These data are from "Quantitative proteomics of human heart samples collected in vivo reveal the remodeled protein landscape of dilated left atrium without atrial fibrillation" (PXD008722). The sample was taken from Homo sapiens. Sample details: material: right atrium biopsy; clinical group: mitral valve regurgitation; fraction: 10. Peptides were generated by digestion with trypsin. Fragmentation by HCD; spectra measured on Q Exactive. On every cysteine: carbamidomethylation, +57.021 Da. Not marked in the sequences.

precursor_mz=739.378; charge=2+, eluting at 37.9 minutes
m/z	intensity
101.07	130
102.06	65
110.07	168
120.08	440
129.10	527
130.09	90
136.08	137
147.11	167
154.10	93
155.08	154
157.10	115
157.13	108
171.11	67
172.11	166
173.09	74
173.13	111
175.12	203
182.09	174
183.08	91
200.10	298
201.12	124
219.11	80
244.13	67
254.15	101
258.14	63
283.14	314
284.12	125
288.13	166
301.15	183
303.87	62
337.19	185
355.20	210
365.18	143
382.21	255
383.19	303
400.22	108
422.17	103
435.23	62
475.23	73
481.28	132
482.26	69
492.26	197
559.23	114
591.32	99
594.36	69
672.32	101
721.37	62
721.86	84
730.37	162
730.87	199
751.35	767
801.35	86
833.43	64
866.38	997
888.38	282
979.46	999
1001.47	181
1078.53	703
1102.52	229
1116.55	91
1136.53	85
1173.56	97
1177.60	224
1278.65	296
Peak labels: 101.07 a1, 129.10 internal VG-CO, 136.08 Y immonium, 155.08 internal GP, 157.10 internal VG, 172.11 a2, 173.09 internal AT, 173.13 internal TV-CO, 175.12 y1, 182.09 b2-H2O, 183.08 b2-NH3, 200.10 b2, 201.12 internal TV, 254.15 internal VGP, 283.14 b3-H2O, 284.12 b3-NH3, 301.15 b3, 382.21 b4-H2O, 383.19 b4-NH3, 400.22 b4, 435.23 y3, 475.23 y4-NH3, 481.28 b5-H2O, 482.26 b5-NH3, 492.26 y4, 591.32 y5, 594.36 b6-H2O, 730.37 precursor-H2O++, 730.87 precursor-H2O++ M+1, 751.35 y6, 866.38 y7, 979.46 y8, 1078.53 y9, 1177.60 y10, 1278.65 y11
What it could be:
* QATVVLN(deam)CVGPYR, probability 0.99
Modifications: deamidation on N7
Formula: C64H104N18O20S
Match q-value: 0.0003
Source protein: Saccharopine dehydrogenase-like oxidoreductase (SCCPDH, Q8NBX0)
Location: 91-103
Protein's organism: Homo sapiens
Measured neutral mass: 1476.741 Da
Stretches of unproven order: Q1-A2, P11-Y12